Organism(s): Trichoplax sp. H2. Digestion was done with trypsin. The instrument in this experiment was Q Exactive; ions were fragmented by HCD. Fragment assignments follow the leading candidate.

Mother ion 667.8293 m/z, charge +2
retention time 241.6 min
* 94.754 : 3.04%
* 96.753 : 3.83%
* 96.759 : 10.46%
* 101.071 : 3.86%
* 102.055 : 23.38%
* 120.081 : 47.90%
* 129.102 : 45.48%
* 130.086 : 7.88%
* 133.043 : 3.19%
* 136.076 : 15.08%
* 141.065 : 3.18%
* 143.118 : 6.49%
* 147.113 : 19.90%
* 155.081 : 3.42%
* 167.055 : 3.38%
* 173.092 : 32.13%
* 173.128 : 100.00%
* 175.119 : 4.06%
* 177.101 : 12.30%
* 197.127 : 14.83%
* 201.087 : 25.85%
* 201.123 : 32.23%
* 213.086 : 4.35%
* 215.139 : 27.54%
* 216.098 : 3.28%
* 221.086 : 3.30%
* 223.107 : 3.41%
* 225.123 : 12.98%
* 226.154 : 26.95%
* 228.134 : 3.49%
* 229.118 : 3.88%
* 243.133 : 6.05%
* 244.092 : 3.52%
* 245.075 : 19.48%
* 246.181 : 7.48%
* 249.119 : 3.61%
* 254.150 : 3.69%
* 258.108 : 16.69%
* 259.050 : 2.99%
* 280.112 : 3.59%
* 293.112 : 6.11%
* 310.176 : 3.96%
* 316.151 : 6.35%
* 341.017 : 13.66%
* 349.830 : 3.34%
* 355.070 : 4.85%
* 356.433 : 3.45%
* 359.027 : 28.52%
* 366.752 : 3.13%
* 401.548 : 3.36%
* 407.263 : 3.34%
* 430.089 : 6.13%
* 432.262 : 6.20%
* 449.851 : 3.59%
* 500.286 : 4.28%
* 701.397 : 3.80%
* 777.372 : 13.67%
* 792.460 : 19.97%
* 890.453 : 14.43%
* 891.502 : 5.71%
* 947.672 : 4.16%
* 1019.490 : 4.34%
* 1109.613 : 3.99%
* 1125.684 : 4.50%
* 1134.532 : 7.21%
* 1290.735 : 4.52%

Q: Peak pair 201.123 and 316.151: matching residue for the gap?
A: Delta = 115.028; match: aspartate (D) (residue mass 115.027).

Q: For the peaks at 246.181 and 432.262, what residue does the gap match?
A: The spacing comes out at 186.081. That corresponds to tryptophan (W), residue mass 186.079.

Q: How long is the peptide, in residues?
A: Length: 11 residues.

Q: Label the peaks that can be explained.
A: 147.113 [y1+ +K]; 246.181 [y2+ +V]; 432.262 [y3+ +W]; 777.372 [y6+ +TDE]; 890.453 [y7+ +L]; 1019.490 [y8+ +E]; 1134.532 [y9+ +D]; 201.123 [b2+ +SL]; 316.151 [b3+ +D]; 129.102 [y1-H2O+]; 130.086 [y1-NH3+]; 173.128 [a2+]; 102.055 [Imm-E]

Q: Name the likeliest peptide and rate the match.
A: SLDELTDEWVK (99%)

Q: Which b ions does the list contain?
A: b2 and b3.

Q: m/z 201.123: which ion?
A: m/z 201.123 is b2+: the first 2 residues (SL), charge 1+.

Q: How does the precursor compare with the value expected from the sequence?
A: +2.9 ppm, based on a calculated m/z of 667.8274.